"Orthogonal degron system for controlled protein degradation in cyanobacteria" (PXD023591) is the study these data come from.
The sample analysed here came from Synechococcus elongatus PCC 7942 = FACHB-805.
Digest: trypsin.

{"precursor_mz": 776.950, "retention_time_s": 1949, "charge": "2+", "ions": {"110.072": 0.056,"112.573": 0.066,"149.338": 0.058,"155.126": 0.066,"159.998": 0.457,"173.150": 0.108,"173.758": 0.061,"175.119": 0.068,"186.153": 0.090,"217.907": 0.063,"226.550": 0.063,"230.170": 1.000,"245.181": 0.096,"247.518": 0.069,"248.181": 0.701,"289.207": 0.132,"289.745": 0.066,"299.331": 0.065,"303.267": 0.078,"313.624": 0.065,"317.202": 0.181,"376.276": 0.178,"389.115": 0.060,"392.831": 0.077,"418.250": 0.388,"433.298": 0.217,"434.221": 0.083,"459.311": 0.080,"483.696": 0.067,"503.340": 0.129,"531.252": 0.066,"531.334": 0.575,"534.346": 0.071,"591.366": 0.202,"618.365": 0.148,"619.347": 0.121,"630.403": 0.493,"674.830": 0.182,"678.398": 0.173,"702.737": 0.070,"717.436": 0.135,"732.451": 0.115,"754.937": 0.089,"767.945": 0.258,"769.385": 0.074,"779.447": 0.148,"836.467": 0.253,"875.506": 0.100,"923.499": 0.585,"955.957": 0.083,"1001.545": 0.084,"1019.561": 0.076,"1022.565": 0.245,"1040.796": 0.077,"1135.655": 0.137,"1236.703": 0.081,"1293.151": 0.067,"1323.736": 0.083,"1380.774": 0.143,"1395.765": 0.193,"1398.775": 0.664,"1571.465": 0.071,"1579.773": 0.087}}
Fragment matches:
376.276	y1
433.298	y2
534.346	y3
591.366	y4
678.398	y5
779.447	y6
836.467	y7
923.499	y8
1022.565	y9
1135.655	y10
1236.703	y11
317.202	b1
418.250	b2
531.334	b3
630.403	b4
717.436	b5
875.506	b7
1019.561	b9
1001.545	b9-H2O
289.207	a1
503.340	a3
767.945	prec-H2O^2
230.170	whole tag
Ranking:
- [+229.1629]-STLVSGTSGTGK[+229.1629] | near certain, 99%
Modifications: a TMT 6/10/11-plex tag on the N-terminus and a TMT 6/10/11-plex tag on K12 | Matched intensity: 54% | Cleavages seen: 11 of 11 | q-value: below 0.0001 | Protein match: Circadian clock oscillator protein KaiC (kaiC, Q79PF4) | Location: 41-52 | Protein's organism: Synechococcus elongatus | Neutral mass: 1551.885 Da